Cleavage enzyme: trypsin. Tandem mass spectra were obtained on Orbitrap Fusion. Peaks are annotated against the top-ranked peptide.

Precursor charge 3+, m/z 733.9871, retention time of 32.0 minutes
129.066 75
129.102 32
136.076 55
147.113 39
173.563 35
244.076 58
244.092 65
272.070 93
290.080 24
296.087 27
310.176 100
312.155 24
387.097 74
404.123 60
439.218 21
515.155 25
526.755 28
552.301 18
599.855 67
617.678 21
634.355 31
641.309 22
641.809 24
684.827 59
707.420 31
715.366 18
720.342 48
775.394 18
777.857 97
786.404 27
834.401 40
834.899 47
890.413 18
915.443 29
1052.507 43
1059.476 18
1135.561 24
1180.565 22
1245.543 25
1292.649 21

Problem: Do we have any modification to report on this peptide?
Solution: Yes, this peptide has carbamidomethylation on C2.

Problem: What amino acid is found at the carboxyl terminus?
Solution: That is lysine (K).

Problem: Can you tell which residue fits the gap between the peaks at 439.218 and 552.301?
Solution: Gap: 113.083 | Match: leucine or isoleucine (L/I) | Residue mass: 113.084

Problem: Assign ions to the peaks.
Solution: 147.113 (y1 +K), 310.176 (y2 +Y), 439.218 (y3 +E), 552.301 (y4 +L), 715.366 (y5 +Y), 786.404 (y6 +A), 915.443 (y7 +E), 1052.507 (y8 +H), 526.755 (y8++), 1180.565 (y10 +GA), 641.309 (y11++ +T), 684.827 (y12++ +S), 720.342 (y13++ +A), 777.857 (y14++ +D), 834.401 (y15++ +I), 290.080 (b2 +EC(+57.02)), 129.102 (y1-H2O), 272.070 (b2-H2O), 387.097 (b3-H2O), 515.155 (b4-H2O), 129.066 (GA internal), 244.092 (DQ internal), 404.123 (C(+57.02)DQ internal), 136.076 (immonium Y), 641.809 (y11++ isotope), 834.899 (y15++ isotope)

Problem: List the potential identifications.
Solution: EC(+57.02)DQIDASTGAHEAYLEYK (prob. 99%)

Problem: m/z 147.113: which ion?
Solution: The ion y1 gives the peak at m/z 147.113; it corresponds to the last residue (K), charge 1+.

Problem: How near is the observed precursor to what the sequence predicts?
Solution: The theoretical m/z is 733.9882, which gives an error of -1.4 ppm.

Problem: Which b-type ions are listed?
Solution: b2.

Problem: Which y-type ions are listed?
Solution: y1, y2, y3, y4, y5, y6, y7, y8, y10, y11, y12, y13, y14 and y15.